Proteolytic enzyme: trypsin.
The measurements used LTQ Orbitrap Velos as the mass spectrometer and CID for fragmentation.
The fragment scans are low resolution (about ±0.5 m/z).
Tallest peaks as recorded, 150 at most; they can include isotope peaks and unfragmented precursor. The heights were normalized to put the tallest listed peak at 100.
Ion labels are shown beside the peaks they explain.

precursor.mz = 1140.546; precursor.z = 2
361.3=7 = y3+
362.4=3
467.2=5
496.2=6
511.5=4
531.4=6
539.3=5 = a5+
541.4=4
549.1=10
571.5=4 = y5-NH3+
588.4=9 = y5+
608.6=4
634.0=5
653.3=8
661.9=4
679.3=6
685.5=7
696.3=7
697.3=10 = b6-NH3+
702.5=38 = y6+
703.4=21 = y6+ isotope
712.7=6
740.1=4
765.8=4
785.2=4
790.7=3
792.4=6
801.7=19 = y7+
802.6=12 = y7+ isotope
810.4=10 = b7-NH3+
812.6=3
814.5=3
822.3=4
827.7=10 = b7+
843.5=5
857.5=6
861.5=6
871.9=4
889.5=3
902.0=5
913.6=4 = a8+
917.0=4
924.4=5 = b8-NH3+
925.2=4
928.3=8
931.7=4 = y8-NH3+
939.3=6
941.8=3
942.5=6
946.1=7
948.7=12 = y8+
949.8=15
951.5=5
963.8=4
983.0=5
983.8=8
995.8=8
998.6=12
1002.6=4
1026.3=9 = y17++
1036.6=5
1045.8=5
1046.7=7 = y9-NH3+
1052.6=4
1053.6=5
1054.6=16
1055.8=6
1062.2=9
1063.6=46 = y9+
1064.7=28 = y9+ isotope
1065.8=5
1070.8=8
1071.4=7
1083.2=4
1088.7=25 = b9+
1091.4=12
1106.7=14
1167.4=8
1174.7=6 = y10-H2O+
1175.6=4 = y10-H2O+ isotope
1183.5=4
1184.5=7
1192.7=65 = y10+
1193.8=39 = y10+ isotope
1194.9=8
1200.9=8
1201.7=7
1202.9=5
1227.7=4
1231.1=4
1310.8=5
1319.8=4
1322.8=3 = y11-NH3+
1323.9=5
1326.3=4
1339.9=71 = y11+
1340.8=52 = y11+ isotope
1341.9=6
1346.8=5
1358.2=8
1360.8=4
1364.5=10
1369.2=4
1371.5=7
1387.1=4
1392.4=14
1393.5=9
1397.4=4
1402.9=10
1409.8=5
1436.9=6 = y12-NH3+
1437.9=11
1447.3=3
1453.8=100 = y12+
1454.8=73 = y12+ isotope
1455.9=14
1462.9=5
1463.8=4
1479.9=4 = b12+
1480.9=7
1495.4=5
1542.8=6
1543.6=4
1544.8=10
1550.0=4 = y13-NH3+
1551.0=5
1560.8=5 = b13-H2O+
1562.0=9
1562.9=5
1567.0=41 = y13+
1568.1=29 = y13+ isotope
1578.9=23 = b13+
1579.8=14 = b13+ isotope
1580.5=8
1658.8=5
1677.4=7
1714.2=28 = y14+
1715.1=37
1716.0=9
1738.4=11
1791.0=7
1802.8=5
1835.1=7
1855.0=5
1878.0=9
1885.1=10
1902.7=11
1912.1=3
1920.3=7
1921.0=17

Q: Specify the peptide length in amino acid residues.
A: Residue count: 19.

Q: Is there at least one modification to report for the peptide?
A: Nope.

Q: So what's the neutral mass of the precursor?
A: The neutral mass is 2279.077 Da, from (m/z − 1.00728) × 2.

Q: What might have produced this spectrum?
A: DNSSYFLNFEDFVNNLTLK
Confidence: 99%